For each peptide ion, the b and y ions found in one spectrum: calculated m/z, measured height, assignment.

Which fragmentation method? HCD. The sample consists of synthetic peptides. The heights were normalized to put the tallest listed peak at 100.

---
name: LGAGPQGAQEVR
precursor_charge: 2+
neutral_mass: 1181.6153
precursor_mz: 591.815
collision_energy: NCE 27
ions:
- [171.113, 17, "b2"]
- [175.119, 11, "y1"]
- [242.150, 9, "b3"]
- [274.187, 18, "y2"]
- [299.171, 13, "b4"]
- [394.206, 2, "y7^2"]
- [396.224, 2, "b5"]
- [403.230, 9, "y3"]
- [442.733, 100, "y8^2"]
- [471.244, 79, "y9^2"]
- [506.762, 42, "y10^2"]
- [524.283, 9, "b6"]
- [531.289, 15, "y4"]
- [535.273, 35, "y11^2"]
- [581.304, 2, "b7"]
- [602.326, 13, "y5"]
- [652.341, 3, "b8"]
- [659.347, 54, "y6"]
- [780.400, 2, "b9"]
- [787.406, 9, "y7"]
- [884.458, 29, "y8"]
- [909.442, 3, "b10"]
- [941.480, 19, "y9"]
- [1008.511, 2, "b11"]
- [1012.517, 4, "y10"]
- [1069.538, 5, "y11"]

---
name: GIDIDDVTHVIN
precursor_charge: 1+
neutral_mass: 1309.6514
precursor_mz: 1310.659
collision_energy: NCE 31
ions:
- [171.113, 2, "b2"]
- [286.140, 8, "b3"]
- [399.224, 4, "b4"]
- [482.272, 25, "y4"]
- [583.320, 20, "y5"]
- [629.278, 5, "b6"]
- [682.388, 4, "y6"]
- [728.346, 7, "b7"]
- [829.394, 11, "b8"]
- [912.442, 4, "y8"]
- [966.453, 65, "b9"]
- [1065.521, 100, "b10"]
- [1178.605, 37, "b11"]

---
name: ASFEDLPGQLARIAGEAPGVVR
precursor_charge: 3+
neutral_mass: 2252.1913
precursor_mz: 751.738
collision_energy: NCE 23
ions:
- [159.076, 1, "b2"]
- [175.119, 1, "y1"]
- [264.169, 1, "y5^2"]
- [274.187, 1, "y2"]
- [306.145, 1, "b3"]
- [428.238, 1, "y9^2"]
- [430.277, 1, "y4"]
- [435.187, 3, "b4"]
- [527.330, 6, "y5"]
- [550.214, 6, "b5"]
- [562.830, 2, "y11^2"]
- [598.349, 5, "y12^2"]
- [598.367, 5, "y6"]
- [643.330, 4, "b12^2"]
- [654.891, 3, "y13^2"]
- [663.298, 12, "b6"]
- [699.872, 3, "b13^2"]
- [718.920, 1, "y14^2"]
- [727.410, 2, "y7"]
- [735.391, 6, "b14^2"]
- [747.431, 4, "y15^2"]
- [760.351, 1, "b7"]
- [763.902, 1, "b15^2"]
- [784.431, 11, "y8"]
- [795.957, 100, "y16^2"]
- [817.373, 1, "b8"]
- [828.423, 2, "b16^2"]
- [852.499, 11, "y17^2"]
- [855.468, 4, "y9"]
- [863.942, 3, "b17^2"]
- [910.013, 19, "y18^2"]
- [945.431, 1, "b9"]
- [968.552, 1, "y10"]
- [974.534, 12, "y19^2"]
- [1048.068, 3, "y20^2"]
- [1058.515, 1, "b10"]
- [1091.584, 1, "y21^2"]
- [1129.552, 1, "b11"]
- [1398.738, 1, "b13"]

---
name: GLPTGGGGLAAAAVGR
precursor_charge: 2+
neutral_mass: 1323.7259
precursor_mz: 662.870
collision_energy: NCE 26
ions:
- [171.113, 2, "b2"]
- [175.119, 1, "y1"]
- [232.140, 2, "y2"]
- [268.166, 1, "b3"]
- [331.209, 1, "y3"]
- [369.213, 1, "b4"]
- [402.246, 1, "y4"]
- [426.235, 1, "b5"]
- [473.283, 2, "y5"]
- [478.767, 1, "y12^2"]
- [483.256, 1, "b6"]
- [529.291, 1, "y13^2"]
- [540.278, 2, "b7"]
- [544.320, 3, "y6"]
- [577.817, 100, "y14^2"]
- [597.299, 1, "b8"]
- [615.357, 5, "y7"]
- [634.359, 1, "y15^2"]
- [710.383, 1, "b9"]
- [728.441, 1, "y8"]
- [781.420, 1, "b10"]
- [785.463, 2, "y9"]
- [842.484, 2, "y10"]
- [852.457, 1, "b11"]
- [899.506, 4, "y11"]
- [923.495, 1, "b12"]
- [956.527, 7, "y12"]
- [994.532, 1, "b13"]
- [1057.575, 3, "y13"]
- [1093.600, 1, "b14"]
- [1154.628, 2, "y14"]

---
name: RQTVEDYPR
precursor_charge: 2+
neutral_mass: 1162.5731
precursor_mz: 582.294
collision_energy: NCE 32
ions:
- [175.119, 16, "y1"]
- [272.172, 8, "y2"]
- [285.167, 2, "b2"]
- [307.666, 1, "b5^2"]
- [365.180, 1, "b6^2"]
- [386.215, 1, "b3"]
- [435.235, 98, "y3"]
- [485.283, 2, "b4"]
- [495.238, 1, "b8^2"]
- [550.262, 9, "y4"]
- [614.326, 9, "b5"]
- [679.305, 2, "y5"]
- [729.353, 100, "b6"]
- [778.373, 2, "y6"]
- [879.421, 6, "y7"]
- [892.416, 16, "b7"]
- [989.469, 5, "b8"]
- [1007.479, 10, "y8"]

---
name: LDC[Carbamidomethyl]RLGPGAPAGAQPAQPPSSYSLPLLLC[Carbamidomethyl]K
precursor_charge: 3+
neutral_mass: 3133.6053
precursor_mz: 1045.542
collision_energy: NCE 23
ions:
- [147.113, 1, "y1"]
- [307.143, 5, "y2"]
- [420.228, 4, "y3"]
- [519.263, 1, "b10^2"]
- [533.312, 2, "y4"]
- [545.250, 2, "b4"]
- [554.782, 1, "b11^2"]
- [618.811, 3, "b13^2"]
- [658.334, 2, "b5"]
- [682.841, 17, "b14^2"]
- [689.376, 2, "y12^2"]
- [715.356, 4, "b6"]
- [731.367, 2, "b15^2"]
- [737.902, 100, "y13^2"]
- [743.448, 10, "y6"]
- [766.886, 11, "b16^2"]
- [801.932, 3, "y14^2"]
- [830.915, 50, "b17^2"]
- [856.532, 1, "y7"]
- [869.430, 1, "b8"]
- [879.441, 5, "b18^2"]
- [885.977, 27, "y16^2"]
- [940.467, 18, "b9"]
- [943.565, 2, "y8"]
- [950.006, 2, "y17^2"]
- [971.484, 1, "b20^2"]
- [1014.035, 1, "y19^2"]
- [1037.520, 2, "b10"]
- [1096.531, 1, "b22^2"]
- [1098.080, 6, "y21^2"]
- [1106.628, 2, "y9"]
- [1108.557, 3, "b11"]
- [1165.578, 1, "b12"]
- [1193.660, 1, "y10"]
- [1196.589, 3, "b24^2"]
- [1236.615, 5, "b13"]
- [1239.146, 1, "y25^2"]
- [1364.674, 24, "b14"]
- [1377.745, 6, "y12"]
- [1474.797, 42, "y13"]
- [1532.764, 3, "b16"]
- [1602.856, 2, "y14"]
- [1660.822, 15, "b17"]
- [1770.946, 3, "y16"]

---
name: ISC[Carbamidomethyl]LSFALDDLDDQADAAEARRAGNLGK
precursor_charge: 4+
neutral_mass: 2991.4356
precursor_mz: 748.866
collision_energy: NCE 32
ions:
- [147.113, 3, "y1"]
- [201.123, 24, "b2"]
- [204.134, 2, "y2"]
- [358.214, 1, "y7^2"]
- [361.154, 29, "b3"]
- [405.230, 1, "y12^3"]
- [471.783, 4, "y9^2"]
- [474.238, 5, "b4"]
- [509.938, 1, "y15^3"]
- [536.305, 1, "y10^2"]
- [548.280, 3, "y16^3"]
- [559.320, 1, "y6"]
- [561.270, 5, "b5"]
- [571.823, 2, "y11^2"]
- [586.622, 3, "y17^3"]
- [607.342, 46, "y12^2"]
- [624.317, 4, "y18^3"]
- [662.659, 2, "y19^3"]
- [664.855, 15, "y13^2"]
- [700.374, 30, "y14^2"]
- [701.002, 3, "y20^3"]
- [708.339, 5, "b6"]
- [715.421, 1, "y7"]
- [738.696, 6, "y21^3"]
- [762.375, 7, "y22^3"]
- [764.403, 44, "y15^2"]
- [779.376, 12, "b7"]
- [811.398, 2, "y23^3"]
- [821.916, 61, "y16^2"]
- [878.104, 1, "y25^3"]
- [879.430, 100, "y17^2"]
- [892.460, 2, "b8"]
- [930.443, 2, "b26^3"]
- [931.447, 1, "y26^3"]
- [935.972, 39, "y18^2"]
- [942.559, 3, "y9"]
- [949.451, 1, "b27^3"]
- [960.458, 1, "y27^3"]
- [993.485, 42, "y19^2"]
- [1007.487, 1, "b9"]
- [1050.999, 76, "y20^2"]
- [1071.602, 1, "y10"]
- [1107.541, 30, "y21^2"]
- [1122.514, 3, "b10"]
- [1143.059, 24, "y22^2"]
- [1213.676, 3, "y12"]
- [1216.594, 8, "y23^2"]
- [1217.569, 6, "b22^2"]
- [1260.110, 10, "y24^2"]
- [1316.652, 2, "y25^2"]

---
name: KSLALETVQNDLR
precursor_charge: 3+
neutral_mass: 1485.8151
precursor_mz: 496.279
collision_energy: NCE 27
ions:
- [175.119, 5, "y1"]
- [216.134, 1, "b2"]
- [259.140, 1, "y4^2"]
- [288.203, 24, "y2"]
- [321.695, 2, "b6^2"]
- [323.169, 9, "y5^2"]
- [329.218, 2, "b3"]
- [372.219, 5, "b7^2"]
- [372.704, 5, "y6^2"]
- [400.255, 8, "b4"]
- [403.230, 8, "y3"]
- [421.753, 1, "b8^2"]
- [423.227, 2, "y7^2"]
- [487.749, 1, "y8^2"]
- [513.340, 17, "b5"]
- [517.273, 39, "y4"]
- [642.382, 22, "b6"]
- [645.331, 100, "y5"]
- [743.430, 43, "b7"]
- [842.498, 11, "b8"]
- [845.448, 9, "y7"]
- [970.557, 1, "b9"]
- [974.490, 1, "y8"]
- [1199.627, 1, "b11"]

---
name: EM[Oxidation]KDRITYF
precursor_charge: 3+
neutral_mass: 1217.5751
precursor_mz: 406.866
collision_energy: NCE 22
ions:
- [166.086, 100, "y1"]
- [277.085, 3, "b2"]
- [329.150, 6, "y2"]
- [338.658, 1, "b5^2"]
- [395.200, 2, "b6^2"]
- [407.708, 1, "y6^2"]
- [430.197, 1, "y3"]
- [445.724, 18, "b7^2"]
- [471.756, 2, "y7^2"]
- [527.255, 49, "b8^2"]
- [545.273, 1, "y8^2"]
- [789.392, 1, "b6"]
- [890.440, 3, "b7"]

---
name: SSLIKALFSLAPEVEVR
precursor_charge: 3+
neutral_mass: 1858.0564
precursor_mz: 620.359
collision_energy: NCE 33
ions:
- [175.071, 2, "b2"]
- [175.119, 5, "y1"]
- [274.187, 12, "y2"]
- [288.155, 4, "b3"]
- [364.701, 44, "y6^2"]
- [400.219, 2, "y7^2"]
- [401.239, 4, "b4"]
- [403.230, 4, "y3"]
- [430.766, 1, "b8^2"]
- [474.282, 2, "b9^2"]
- [502.298, 19, "y4"]
- [600.372, 4, "b6"]
- [631.341, 16, "y5"]
- [713.456, 5, "b7"]
- [728.394, 100, "y6"]
- [799.431, 15, "y7"]
- [860.524, 4, "b8"]
- [912.515, 3, "y8"]
- [947.556, 14, "b9"]
- [999.547, 2, "y9"]
- [1060.640, 3, "b10"]
- [1131.677, 1, "b11"]
- [1146.615, 1, "y10"]
- [1330.737, 1, "y12"]

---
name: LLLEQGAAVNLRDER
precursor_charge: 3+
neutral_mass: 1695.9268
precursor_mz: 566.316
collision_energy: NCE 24
ions:
- [175.119, 1, "y1"]
- [227.175, 37, "b2"]
- [304.162, 12, "y2"]
- [340.259, 7, "b3"]
- [401.712, 1, "y6^2"]
- [419.188, 1, "y3"]
- [451.246, 1, "y7^2"]
- [469.302, 4, "b4"]
- [486.765, 3, "y8^2"]
- [522.283, 3, "y9^2"]
- [550.794, 29, "y10^2"]
- [575.290, 1, "y4"]
- [597.361, 2, "b5"]
- [614.823, 37, "y11^2"]
- [654.382, 1, "b6"]
- [679.345, 50, "y12^2"]
- [697.394, 2, "b13^2"]
- [725.419, 1, "b7"]
- [735.887, 100, "y13^2"]
- [792.429, 8, "y14^2"]
- [796.456, 1, "b8"]

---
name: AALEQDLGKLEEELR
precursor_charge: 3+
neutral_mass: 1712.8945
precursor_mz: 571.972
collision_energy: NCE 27
ions:
- [143.081, 19, "b2"]
- [175.119, 4, "y1"]
- [256.166, 13, "b3"]
- [288.203, 10, "y2"]
- [385.208, 5, "b4"]
- [463.751, 5, "b9^2"]
- [543.811, 15, "y9^2"]
- [546.288, 11, "y4"]
- [601.325, 27, "y10^2"]
- [665.354, 42, "y11^2"]
- [675.331, 9, "y5"]
- [729.875, 77, "y12^2"]
- [786.417, 100, "y13^2"]
- [788.415, 10, "y6"]
- [821.936, 23, "y14^2"]
- [916.510, 6, "y7"]
- [926.494, 10, "b9"]
- [973.531, 6, "y8"]

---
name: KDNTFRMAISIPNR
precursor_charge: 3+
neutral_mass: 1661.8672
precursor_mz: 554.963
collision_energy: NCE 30
ions:
- [175.119, 9, "y1"]
- [193.611, 3, "y3^2"]
- [230.114, 1, "b4^2"]
- [244.129, 4, "b2"]
- [289.162, 1, "y2"]
- [350.211, 1, "y6^2"]
- [358.172, 1, "b3"]
- [381.698, 3, "b6^2"]
- [386.215, 30, "y3"]
- [447.219, 2, "b7^2"]
- [459.220, 1, "b4"]
- [482.737, 8, "b8^2"]
- [499.299, 5, "y4"]
- [529.300, 2, "y9^2"]
- [539.279, 7, "b9^2"]
- [582.795, 7, "b10^2"]
- [586.331, 26, "y5"]
- [602.835, 9, "y10^2"]
- [606.288, 1, "b5"]
- [639.337, 4, "b11^2"]
- [653.358, 9, "y11^2"]
- [687.864, 1, "b12^2"]
- [699.415, 7, "y6"]
- [710.380, 45, "y12^2"]
- [744.885, 1, "b13^2"]
- [767.893, 100, "y13^2"]
- [770.452, 3, "y7"]
- [901.492, 3, "y8"]
- [964.467, 2, "b8"]
- [1077.551, 1, "b9"]
- [1164.583, 1, "b10"]
- [1277.667, 1, "b11"]

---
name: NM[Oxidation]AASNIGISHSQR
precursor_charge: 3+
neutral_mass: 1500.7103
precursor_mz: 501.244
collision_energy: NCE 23
ions:
- [262.086, 30, "b2"]
- [264.138, 2, "y4^2"]
- [307.654, 3, "y5^2"]
- [333.123, 7, "b3"]
- [390.210, 2, "y3"]
- [392.707, 5, "y7^2"]
- [404.160, 4, "b4"]
- [449.249, 2, "y8^2"]
- [506.270, 5, "y9^2"]
- [527.268, 3, "y4"]
- [549.786, 24, "y10^2"]
- [585.305, 51, "y11^2"]
- [605.235, 2, "b6"]
- [614.300, 8, "y5"]
- [620.823, 100, "y12^2"]
- [694.341, 1, "y13^2"]
- [727.385, 1, "y6"]
- [775.340, 2, "b8"]
- [784.406, 10, "y7"]